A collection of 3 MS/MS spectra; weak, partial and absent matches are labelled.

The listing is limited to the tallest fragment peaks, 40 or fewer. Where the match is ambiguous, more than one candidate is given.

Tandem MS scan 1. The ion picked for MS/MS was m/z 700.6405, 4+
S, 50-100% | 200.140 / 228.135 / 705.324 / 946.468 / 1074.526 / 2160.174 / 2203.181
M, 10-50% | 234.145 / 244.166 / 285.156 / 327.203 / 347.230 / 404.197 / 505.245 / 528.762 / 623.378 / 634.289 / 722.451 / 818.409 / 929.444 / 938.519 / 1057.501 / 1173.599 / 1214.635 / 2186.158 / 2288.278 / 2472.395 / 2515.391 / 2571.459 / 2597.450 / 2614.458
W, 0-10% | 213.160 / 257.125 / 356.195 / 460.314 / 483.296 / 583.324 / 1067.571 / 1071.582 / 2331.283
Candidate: GQVLAK[Carbamyl]PGSIKPHTKFESEVYILSK - 55%; else GQVLAKPGSIK[Carbamyl]PHTKFESEVYILSK - 15%; else GQVLAKPGSIKPHTK[Carbamyl]FESEVYILSK - 10%; else none of these - 20%
Same sequence; the site is what is uncertain.
Fragment matches under the best match:
  234.145 y2
  347.230 y3
  460.314 y4
  623.378 y5
  722.451 y6
  938.519 y8
  1067.571 y9
  1214.635 y10
  2160.174 y19
  2331.283 y20
  2515.391 y22
  2614.458 y23
  285.156 b3
  1071.582 y19-H2O++
  2597.450 y23-NH3
  483.296 int PGSIK

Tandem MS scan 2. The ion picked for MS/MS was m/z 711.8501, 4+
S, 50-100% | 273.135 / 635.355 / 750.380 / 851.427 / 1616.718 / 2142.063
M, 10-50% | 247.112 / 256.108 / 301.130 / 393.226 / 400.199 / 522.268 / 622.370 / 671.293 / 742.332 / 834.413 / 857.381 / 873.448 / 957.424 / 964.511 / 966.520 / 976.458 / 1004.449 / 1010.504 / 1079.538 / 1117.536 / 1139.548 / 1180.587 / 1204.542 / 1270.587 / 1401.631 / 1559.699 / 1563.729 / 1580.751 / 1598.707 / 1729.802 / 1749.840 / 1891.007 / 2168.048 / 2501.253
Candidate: NWVM[Oxidation]IPHVTHFDK[Carbamyl]TDITDLEAFR - 35%; else none of these - 65%
Fragment matches:
  393.226 y3
  522.268 y4
  635.355 y5
  750.380 y6
  851.427 y7
  964.511 y8
  1079.538 y9
  1180.587 y10
  301.130 b2
  400.199 b3
  2168.048 y18-NH3
  273.135 a2
  247.112 int VM[Oxidation]

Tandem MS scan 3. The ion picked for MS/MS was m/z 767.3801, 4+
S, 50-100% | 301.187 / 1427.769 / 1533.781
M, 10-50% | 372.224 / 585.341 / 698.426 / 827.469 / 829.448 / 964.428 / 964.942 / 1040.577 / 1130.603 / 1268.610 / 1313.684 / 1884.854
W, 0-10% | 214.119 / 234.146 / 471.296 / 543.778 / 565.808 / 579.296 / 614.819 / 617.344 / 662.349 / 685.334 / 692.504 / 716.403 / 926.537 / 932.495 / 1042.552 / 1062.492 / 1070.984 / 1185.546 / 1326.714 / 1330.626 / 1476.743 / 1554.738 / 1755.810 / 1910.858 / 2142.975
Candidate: KNHK[Carbamyl]EEMSQLTGQNSGDVNVEINVAPGK - 25%; else K[Carbamyl]NHKEEMSQLTGQNSGDVNVEINVAPGK - 10%; else none of these - 65%
Same sequence; the site is what is uncertain.
Fragment matches under the best match:
  301.187 y3
  372.224 y4
  471.296 y5
  585.341 y6
  698.426 y7
  827.469 y8
  926.537 y9
  1040.577 y10
  1268.610 b10
  685.334 b11++
  1554.738 b13
  1755.810 b15
  964.428 b17++
  1070.984 b19++
  1185.546 y23-NH3++
  662.349 b5-H2O
  1910.858 b17-NH3
  1062.492 b19-NH3++
  214.119 int VN

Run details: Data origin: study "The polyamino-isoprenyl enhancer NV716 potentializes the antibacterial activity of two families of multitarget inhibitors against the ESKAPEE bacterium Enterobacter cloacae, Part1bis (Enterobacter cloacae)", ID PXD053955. The sample is from Enterobacter cloacae. Cleaved with trypsin. Instrument | Q Exactive Plus. Where isotope peaks gave a fragment's charge, it was converted to its singly charged m/z.